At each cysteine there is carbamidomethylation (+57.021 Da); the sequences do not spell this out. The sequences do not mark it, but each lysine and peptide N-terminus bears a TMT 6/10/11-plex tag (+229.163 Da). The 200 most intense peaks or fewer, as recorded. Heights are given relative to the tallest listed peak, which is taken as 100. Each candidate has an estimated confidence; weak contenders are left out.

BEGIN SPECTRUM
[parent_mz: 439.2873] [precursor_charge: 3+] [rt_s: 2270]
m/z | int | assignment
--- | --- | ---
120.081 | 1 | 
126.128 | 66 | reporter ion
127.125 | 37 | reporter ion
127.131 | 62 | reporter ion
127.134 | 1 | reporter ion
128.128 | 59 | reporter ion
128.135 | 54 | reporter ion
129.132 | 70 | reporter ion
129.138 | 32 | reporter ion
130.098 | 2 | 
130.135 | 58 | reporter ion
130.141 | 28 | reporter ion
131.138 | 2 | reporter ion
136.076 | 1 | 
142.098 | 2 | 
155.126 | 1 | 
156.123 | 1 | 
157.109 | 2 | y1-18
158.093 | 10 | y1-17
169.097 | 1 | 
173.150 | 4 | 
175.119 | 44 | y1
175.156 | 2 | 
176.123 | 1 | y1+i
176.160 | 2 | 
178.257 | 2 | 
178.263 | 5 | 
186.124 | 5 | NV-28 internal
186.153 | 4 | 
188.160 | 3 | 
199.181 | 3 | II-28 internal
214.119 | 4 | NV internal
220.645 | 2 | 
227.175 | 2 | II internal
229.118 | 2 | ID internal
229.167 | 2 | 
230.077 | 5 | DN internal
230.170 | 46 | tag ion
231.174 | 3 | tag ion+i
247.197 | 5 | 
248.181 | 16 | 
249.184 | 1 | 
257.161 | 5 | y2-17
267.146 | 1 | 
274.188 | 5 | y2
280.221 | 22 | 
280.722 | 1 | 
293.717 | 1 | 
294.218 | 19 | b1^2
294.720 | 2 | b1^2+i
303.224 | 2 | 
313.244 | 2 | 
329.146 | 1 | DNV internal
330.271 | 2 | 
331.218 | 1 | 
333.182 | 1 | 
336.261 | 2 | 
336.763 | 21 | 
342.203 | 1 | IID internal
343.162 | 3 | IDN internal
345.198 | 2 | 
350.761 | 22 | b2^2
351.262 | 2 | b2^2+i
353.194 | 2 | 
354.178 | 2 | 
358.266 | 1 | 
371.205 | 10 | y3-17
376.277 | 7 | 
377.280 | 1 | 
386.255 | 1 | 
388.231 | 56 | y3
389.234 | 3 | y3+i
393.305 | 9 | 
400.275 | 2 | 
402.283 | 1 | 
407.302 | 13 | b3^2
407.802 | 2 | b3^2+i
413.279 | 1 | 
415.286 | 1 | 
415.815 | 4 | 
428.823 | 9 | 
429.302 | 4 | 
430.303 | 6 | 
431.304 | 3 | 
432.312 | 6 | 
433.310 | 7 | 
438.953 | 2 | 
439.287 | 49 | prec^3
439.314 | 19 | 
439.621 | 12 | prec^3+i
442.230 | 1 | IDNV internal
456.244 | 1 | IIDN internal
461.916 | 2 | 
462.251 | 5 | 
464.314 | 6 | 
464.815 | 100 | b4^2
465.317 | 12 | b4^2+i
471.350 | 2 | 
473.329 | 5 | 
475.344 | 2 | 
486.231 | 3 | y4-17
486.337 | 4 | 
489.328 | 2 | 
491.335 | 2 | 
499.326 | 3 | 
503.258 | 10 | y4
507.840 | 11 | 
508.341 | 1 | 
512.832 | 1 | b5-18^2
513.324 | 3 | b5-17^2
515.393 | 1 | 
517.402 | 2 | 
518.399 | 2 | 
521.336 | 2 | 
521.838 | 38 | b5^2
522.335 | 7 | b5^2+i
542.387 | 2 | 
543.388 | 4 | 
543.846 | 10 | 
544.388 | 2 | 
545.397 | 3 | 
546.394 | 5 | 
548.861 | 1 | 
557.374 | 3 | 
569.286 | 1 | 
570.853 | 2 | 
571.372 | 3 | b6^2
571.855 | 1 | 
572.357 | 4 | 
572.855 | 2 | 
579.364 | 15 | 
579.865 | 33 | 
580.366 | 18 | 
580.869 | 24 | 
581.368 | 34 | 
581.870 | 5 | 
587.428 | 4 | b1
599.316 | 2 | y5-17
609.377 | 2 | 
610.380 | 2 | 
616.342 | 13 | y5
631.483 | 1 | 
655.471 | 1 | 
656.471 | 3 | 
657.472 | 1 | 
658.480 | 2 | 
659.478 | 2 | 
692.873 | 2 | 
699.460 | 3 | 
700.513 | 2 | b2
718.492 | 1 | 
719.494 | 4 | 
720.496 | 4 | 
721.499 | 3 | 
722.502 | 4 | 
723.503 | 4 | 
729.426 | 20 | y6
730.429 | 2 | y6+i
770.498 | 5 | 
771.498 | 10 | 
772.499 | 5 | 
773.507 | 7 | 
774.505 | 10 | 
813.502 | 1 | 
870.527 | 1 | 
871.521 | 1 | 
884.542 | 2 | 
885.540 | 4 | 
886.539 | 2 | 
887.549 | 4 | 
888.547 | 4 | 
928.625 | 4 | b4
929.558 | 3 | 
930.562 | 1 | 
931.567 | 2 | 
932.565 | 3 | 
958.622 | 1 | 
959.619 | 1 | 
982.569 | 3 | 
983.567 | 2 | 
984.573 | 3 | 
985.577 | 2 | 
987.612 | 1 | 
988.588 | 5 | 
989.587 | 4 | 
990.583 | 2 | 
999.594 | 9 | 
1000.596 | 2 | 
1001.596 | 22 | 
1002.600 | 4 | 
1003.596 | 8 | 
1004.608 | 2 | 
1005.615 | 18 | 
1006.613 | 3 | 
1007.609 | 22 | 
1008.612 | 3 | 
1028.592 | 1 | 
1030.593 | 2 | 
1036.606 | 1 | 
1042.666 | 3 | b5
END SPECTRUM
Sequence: KIIDNVR, 0.99
Mods: only the fixed ones | Calculated mass: 1314.8389 Da | Precursor mass error: +0.9 ppm | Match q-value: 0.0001 | Residues whose order the peaks leave open: none

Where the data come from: Sample organism: Cricetulus griseus. Sample details: tmt channels: CHO-K1-IgG cells, CHL-YN-IgG cells, lung tissue (triplicates); fraction: 24. Proteins were cut into peptides with trypsin. Run on Orbitrap Fusion Lumos, fragmented with HCD.